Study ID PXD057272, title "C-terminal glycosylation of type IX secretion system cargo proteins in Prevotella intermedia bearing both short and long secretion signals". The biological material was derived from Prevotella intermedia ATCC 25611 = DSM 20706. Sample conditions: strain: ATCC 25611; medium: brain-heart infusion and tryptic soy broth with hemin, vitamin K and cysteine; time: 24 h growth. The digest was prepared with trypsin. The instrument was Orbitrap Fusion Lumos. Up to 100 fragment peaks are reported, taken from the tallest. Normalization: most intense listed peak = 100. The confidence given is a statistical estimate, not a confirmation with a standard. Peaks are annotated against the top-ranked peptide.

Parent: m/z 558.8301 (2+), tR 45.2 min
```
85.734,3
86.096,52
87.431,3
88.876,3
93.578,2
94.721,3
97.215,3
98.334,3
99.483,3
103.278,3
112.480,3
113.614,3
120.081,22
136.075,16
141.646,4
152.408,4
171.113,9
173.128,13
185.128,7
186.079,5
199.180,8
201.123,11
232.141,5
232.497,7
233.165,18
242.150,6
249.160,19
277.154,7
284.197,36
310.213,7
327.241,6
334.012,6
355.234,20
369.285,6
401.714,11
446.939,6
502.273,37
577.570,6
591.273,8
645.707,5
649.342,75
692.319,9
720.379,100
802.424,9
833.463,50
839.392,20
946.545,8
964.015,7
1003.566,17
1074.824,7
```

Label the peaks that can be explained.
{"L/I immonium": 86.096, "F immonium": 120.081, "b2": 171.113, "internal LA": 185.128, "y2": 232.141, "b3": 284.197, "internal GILA": 355.234, "y5": 502.273, "y6": 649.342, "y7": 720.379, "y8": 833.463, "y9": 946.545, "y10": 1003.566}

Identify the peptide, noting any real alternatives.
{"LGILAFGNVGR": "confident"}

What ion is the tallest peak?
Ion: y7. m/z: 720.379. Corresponds to the last 7 residues (AFGNVGR), charge 1+.